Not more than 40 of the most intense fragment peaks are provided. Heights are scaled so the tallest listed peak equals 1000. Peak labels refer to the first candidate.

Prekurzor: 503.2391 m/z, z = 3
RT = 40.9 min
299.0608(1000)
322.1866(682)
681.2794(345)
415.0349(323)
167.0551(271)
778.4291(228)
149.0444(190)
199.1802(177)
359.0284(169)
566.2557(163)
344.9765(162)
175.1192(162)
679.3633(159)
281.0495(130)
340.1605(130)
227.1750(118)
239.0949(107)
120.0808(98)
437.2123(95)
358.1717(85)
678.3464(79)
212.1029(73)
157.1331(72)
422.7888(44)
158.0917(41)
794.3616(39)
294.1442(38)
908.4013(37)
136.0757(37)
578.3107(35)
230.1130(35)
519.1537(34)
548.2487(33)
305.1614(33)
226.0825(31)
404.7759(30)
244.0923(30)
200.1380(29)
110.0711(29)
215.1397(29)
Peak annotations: 175.1192 is y1 +R, 322.1866 is y2 +F, 437.2123 is y3 +D, 566.2557 is y4 +E, 681.2794 is y5 +D, 794.3616 is y6 +I, 908.4013 is y7 +N, 230.1130 is b3 +AGT, 358.1717 is b4 +Q, 158.0917 is y1-NH3, 305.1614 is y2-NH3, 548.2487 is y4-H2O, 212.1029 is b3-H2O, 340.1605 is b4-H2O, 120.0808 is immonium F
Call: AGTQIENIDEDFR
Confidence in the match: near certain
Modified residues: none
Elemental formula: C63H98N18O25
Theoretical neutral mass: 1506.6951 Da
Error: +0.3 ppm
Bonds covered: 9 of 12
Residues the ladder does not order: A1-T3, I5-E6

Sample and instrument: The sample analysed here came from Xenopus laevis. Proteins trypsin-digested overnight, desalted on ZipTip C18; nanoLC (50 cm PepMap C18, 98 min gradient) on Q Exactive Plus, full scan 70,000 resolution, HCD Top20 data-dependent MS/MS. Digest: trypsin. Acquired on Q Exactive Plus.